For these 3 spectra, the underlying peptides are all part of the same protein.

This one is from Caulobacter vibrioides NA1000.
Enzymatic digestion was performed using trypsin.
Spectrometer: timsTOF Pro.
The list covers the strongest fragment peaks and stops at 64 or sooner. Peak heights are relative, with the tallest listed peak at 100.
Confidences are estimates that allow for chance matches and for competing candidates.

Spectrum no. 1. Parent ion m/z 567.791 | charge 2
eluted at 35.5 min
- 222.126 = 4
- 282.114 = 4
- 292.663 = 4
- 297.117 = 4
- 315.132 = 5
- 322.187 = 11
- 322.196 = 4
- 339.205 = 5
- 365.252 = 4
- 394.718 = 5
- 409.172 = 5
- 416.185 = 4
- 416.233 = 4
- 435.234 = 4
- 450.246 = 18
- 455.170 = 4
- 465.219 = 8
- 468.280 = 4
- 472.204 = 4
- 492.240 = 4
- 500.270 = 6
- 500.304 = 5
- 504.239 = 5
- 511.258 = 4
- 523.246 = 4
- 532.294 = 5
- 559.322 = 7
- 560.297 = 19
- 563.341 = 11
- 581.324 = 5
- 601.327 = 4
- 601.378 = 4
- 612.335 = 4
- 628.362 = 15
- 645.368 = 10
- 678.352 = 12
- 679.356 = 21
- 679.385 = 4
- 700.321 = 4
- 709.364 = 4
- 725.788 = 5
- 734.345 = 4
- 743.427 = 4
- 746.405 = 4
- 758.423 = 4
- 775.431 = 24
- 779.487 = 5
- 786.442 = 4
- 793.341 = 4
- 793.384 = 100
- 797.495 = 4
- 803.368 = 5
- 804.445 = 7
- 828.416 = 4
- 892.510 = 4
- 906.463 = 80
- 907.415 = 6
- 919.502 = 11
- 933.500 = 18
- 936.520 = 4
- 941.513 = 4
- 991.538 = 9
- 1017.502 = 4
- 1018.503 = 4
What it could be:
* VEIDDLQFR: high
Annotation: 793.384: y(6) | 906.463: y(7) | 450.246: y(3) | 678.352: y(5) | 322.187: y(2) | 1018.503: y(8)-H2O M+1 | 1017.502: y(8)-H2O | 472.204: int(DDLQ)

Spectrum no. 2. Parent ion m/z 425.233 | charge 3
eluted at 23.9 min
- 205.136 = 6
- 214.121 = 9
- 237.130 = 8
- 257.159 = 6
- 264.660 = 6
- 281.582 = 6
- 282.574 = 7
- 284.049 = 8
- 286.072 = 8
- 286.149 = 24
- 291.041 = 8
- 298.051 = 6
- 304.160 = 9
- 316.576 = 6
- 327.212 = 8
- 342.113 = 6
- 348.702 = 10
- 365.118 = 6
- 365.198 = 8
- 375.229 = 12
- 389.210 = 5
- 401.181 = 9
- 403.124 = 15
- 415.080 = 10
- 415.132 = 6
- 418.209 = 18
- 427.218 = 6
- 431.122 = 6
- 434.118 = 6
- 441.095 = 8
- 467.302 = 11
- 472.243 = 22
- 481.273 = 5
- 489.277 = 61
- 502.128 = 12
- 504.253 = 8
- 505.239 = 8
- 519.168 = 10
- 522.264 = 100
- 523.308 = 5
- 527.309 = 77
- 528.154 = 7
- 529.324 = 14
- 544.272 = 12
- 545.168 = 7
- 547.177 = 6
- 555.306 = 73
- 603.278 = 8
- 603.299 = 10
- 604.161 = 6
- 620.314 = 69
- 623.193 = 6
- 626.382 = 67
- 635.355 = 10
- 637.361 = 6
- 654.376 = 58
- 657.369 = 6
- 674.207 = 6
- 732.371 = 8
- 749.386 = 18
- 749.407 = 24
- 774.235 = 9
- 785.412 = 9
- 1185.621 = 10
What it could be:
* AVRPMVMNTVR: high
Annotation: 527.309: a(5) | 555.306: b(5) | 620.314: y(5) | 626.382: a(6) | 489.277: y(4) | 654.376: b(6) | 472.243: y(4)-NH3 | 375.229: y(3) | 1185.621: y(10)-NH3 | 603.299: y(5)-NH3 | 785.412: b(7) | 327.212: b(3) | 257.159: y(2)-NH3

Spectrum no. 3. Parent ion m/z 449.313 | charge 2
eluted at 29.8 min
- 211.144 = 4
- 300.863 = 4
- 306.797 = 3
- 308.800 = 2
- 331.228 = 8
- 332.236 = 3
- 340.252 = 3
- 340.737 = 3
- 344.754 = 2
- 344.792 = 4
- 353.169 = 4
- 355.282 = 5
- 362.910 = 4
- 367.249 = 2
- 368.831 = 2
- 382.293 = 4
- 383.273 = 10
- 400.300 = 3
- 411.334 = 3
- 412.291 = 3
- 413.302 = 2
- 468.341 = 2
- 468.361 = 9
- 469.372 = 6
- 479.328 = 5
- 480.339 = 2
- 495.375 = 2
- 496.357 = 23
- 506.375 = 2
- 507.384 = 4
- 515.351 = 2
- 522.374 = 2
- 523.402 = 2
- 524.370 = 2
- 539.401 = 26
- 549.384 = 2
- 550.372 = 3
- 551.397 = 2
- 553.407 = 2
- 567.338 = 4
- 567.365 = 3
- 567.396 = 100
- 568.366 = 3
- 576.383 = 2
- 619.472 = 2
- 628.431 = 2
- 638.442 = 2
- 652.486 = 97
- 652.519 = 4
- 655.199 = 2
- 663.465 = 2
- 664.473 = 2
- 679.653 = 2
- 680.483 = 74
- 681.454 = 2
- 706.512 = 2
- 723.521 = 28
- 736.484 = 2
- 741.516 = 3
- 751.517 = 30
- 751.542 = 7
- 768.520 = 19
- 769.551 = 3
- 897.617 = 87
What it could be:
* RLLIAIAK: high
Annotation: 567.396: b(5) | 652.486: a(6) | 897.617: prec | 680.483: b(6) | 751.517: b(7) | 723.521: a(7) | 539.401: a(5) | 496.357: b(4) | 383.273: b(3) | 468.361: a(4) | 331.228: y(3) | 355.282: a(3) | 479.328: b(4)-NH3 | 550.372: b(5)-NH3 | 332.236: b(6)-NH3++ | 340.737: b(6)++ | 741.516: y(7) | 549.384: b(5)-H2O | 515.351: y(5) | 367.249: b(7)-H2O++ | 628.431: y(6) | 663.465: b(6)-NH3

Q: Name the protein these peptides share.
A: Chaperone protein ClpB (clpB, Q9A9T4).

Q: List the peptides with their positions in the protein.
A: RLLIAIAK (110-117), VEIDDLQFR (446-454), AVRPMVMNTVR (734-744).

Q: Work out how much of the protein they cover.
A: They account for 28 of the protein's 859 residues (3%).